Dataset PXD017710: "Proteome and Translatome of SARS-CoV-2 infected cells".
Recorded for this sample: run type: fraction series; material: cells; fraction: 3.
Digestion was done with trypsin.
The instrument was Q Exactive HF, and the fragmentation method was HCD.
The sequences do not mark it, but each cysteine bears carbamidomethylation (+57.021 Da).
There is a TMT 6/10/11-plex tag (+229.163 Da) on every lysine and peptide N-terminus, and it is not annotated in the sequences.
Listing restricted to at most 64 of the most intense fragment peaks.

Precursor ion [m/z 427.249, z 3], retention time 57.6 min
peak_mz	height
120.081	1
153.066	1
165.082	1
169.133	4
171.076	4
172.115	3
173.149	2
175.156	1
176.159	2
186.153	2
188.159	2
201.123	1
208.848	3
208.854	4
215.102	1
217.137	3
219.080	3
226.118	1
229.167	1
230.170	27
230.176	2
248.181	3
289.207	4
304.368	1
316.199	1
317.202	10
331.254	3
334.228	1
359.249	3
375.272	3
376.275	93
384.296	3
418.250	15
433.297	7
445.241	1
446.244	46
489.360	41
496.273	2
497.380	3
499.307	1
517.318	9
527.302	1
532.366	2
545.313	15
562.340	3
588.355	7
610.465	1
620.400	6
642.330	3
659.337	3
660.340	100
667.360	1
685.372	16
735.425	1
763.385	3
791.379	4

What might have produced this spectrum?
SEVDMLK, confident, 99%

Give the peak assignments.
376.28 [y1], 489.36 [y2], 620.40 [y3], 735.43 [y4], 317.20 [b1], 446.24 [b2], 545.31 [b3], 660.34 [b4], 791.38 [b5], 359.25 [y1-NH3], 527.30 [b3-H2O], 642.33 [b4-H2O], 289.21 [a1], 418.25 [a2], 517.32 [a3], 763.39 [a5], 215.10 [internal-VD], 230.17 [whole tag]

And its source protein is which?
Annexin A2 (ANXA2, P07355), residues 296 to 302 (other genes whose proteins hold it: 1).

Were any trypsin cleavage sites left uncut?
No, none.

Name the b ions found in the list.
b1, b2, b3, b4 and b5.